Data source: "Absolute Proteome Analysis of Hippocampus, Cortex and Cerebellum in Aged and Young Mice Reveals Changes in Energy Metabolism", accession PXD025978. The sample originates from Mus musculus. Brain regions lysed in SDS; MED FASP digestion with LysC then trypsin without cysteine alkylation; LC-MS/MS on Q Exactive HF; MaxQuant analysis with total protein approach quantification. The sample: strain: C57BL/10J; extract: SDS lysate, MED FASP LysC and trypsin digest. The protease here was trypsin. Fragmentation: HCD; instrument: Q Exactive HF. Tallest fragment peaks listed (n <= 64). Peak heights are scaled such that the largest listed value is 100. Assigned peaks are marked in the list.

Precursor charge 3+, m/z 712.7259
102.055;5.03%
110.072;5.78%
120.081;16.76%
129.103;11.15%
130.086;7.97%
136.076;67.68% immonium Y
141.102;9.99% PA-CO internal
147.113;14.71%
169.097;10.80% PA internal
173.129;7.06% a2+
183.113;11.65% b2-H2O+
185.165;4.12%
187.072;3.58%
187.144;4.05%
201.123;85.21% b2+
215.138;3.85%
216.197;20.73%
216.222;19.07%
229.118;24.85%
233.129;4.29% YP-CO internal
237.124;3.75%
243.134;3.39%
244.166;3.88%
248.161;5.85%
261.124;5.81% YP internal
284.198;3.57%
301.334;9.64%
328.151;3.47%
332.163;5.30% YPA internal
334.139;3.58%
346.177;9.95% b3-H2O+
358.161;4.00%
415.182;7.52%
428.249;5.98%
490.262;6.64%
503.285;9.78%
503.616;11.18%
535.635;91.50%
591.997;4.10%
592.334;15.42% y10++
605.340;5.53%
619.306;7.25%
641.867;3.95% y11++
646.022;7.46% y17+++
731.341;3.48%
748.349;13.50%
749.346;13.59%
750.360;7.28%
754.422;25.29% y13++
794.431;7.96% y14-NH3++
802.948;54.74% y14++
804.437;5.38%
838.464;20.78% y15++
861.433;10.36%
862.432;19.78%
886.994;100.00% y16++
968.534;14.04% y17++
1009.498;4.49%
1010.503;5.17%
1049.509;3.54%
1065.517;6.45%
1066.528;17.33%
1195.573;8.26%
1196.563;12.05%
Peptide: VTYPAPPQVPPTRYSPIPR [0.90]
Modified residues: none
Chemical formula: C100H154N26O26
Calculated mass: 2135.1528 Da
Cleavages seen: 7 of 18
Taxon: Mus musculus
Residues the ladder does not order: V1-T2, P7-Q8, P10-R19
Probable co-eluting peptide: DIEGFLEENQTK (2+, m/z 711.84): y1+ 147.113, b2+ 229.118, y2+ 248.161, b3+ 358.161, b4+ 415.182, y4+ 490.262, y5+ 619.306, y6+ 748.349, y7+ 861.433, y9+ 1065.517